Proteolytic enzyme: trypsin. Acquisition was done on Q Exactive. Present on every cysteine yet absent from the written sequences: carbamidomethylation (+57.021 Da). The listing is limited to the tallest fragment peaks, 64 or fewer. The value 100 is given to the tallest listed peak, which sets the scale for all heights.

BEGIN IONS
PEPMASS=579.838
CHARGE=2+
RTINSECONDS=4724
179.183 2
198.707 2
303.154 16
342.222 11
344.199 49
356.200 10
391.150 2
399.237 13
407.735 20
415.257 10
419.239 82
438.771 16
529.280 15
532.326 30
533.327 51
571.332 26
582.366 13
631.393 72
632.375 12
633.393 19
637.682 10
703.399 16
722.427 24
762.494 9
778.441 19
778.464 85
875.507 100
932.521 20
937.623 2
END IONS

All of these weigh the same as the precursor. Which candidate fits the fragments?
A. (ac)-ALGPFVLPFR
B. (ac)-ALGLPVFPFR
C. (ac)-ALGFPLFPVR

Option: A; peptide: (ac)-ALGPFVLPFR. The b and y ion matches total 6 for A, 3 for B and 3 for C.

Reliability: very strong
Peak annotations:
  419.24 y3
  532.33 y4
  631.39 y5
  778.46 y6
  875.51 y7
  932.52 y8
  722.43 b7-H2O
  571.33 parent-NH3++
  344.20 int. PFV